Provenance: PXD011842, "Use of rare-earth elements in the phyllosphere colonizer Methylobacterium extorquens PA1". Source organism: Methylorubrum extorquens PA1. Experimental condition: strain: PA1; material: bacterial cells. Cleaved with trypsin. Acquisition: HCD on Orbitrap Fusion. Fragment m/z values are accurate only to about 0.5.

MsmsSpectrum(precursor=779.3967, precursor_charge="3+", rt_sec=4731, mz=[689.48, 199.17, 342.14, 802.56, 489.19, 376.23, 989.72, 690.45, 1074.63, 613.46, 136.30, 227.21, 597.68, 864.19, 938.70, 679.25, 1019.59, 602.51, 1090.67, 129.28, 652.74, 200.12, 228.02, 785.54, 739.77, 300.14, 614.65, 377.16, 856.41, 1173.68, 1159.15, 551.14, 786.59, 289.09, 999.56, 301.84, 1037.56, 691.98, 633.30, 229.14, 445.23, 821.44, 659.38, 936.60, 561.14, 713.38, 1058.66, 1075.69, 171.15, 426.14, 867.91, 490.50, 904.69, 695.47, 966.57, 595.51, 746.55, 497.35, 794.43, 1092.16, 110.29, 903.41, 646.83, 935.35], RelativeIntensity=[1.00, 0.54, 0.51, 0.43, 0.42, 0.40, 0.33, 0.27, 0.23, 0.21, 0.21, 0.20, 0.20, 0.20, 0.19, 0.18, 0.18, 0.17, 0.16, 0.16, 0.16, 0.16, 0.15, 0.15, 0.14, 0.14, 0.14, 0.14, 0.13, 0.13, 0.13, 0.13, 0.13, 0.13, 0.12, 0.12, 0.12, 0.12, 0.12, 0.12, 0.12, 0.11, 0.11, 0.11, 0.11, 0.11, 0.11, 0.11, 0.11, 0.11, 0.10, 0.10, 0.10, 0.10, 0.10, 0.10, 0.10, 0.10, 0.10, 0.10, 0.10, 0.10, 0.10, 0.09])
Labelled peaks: imm Y (136.30), a2 (199.17), b2 (227.21), y2 (289.09), y5 2+ (301.84), b3 (342.14), y3 (376.23), y3 M+1 (377.16), y4 (489.19), y5 (602.51), b6 (613.46), y13 2+ (659.38), y6 (689.48), y6 M+1 (690.45), b8 or y7-NH3 (785.54), y7 (802.56), b9 (856.41), b18 2+ (867.91), y8 (903.41), y9-H2O (999.56), b10 (1019.59), y10 (1074.63), y10 M+1 (1075.69), b11 (1090.67)
Interpretation: ILDPSSGDAYAATGNTLSIISNR
Certainty: firm
Monoisotopic mass: 2335.1656 Da; Cleavages seen: 14 of 22; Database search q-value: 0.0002; Stretches of unproven order: P4-S6, G7-A9, A12-T13, G14-N15, N22-R23